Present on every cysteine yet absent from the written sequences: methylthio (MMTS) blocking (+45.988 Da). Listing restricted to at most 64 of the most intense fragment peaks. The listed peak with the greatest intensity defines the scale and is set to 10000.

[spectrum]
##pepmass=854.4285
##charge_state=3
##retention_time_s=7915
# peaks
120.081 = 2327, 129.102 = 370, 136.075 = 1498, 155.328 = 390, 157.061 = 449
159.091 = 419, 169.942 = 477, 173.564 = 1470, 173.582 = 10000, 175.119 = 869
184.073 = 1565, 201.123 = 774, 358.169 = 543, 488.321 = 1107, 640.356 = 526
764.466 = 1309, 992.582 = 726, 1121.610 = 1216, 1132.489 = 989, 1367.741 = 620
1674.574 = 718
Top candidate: DLMQTTEMMLFVEEVYLSLLR
How sure: strong, 90%
Mass error: +0.4 ppm
Explained intensity: 37%
Bonds covered: 6 of 20
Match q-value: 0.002
Taxon: Mus musculus
Residues the ladder does not order: D1-L10, F11-V12, E14-V15, Y16-L17, S18-L20
Fragment assignments: 175.119 -> y1, 488.321 -> y4, 764.466 -> y6, 992.582 -> y8, 1121.610 -> y9, 1367.741 -> y11, 201.123 -> a2, 120.081 -> F immonium, 136.075 -> Y immonium

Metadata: Biological source: Mus musculus. The sample: material: lacrimal gland; strain: BALB/c; health: healthy control; time: 38 weeks of age; extract: urea lysate, S-Trap tryptic digest. Digestion of the proteins employed trypsin. These are HCD spectra acquired on Orbitrap Fusion ETD.